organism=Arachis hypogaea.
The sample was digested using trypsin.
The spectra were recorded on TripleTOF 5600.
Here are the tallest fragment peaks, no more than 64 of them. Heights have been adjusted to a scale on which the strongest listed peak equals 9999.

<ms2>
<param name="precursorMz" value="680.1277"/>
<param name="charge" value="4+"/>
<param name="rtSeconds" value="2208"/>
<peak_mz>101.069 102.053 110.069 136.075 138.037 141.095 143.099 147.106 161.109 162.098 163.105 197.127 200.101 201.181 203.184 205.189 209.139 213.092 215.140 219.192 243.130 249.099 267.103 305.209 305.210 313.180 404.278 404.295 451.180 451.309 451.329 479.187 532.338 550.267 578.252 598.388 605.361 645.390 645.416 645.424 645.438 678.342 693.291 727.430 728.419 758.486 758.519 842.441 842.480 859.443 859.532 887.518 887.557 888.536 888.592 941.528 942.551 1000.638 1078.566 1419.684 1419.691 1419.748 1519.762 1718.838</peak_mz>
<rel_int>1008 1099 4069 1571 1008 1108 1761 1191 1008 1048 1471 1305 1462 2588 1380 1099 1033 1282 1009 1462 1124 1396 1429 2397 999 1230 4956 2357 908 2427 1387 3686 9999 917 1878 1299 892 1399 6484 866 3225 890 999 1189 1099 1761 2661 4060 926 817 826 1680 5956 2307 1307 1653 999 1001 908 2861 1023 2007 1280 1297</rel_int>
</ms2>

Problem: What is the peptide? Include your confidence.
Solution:
1) [iTRAQ8plex]-VQLLEIAQVPDEHVN[Deamidated]EFK[iTRAQ8plex], 95%

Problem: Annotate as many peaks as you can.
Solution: {"598.388": "y_2", "727.430": "y_3", "842.441": "y_4", "941.528": "y_5", "1078.566": "y_6", "1419.691": "y_9", "859.443": "y_12^2", "404.278": "b_1", "532.338": "b_2", "645.424": "b_3", "758.519": "b_4", "887.557": "b_5", "1000.638": "b_6", "479.187": "int(PDEH)", "110.069": "Imm-H"}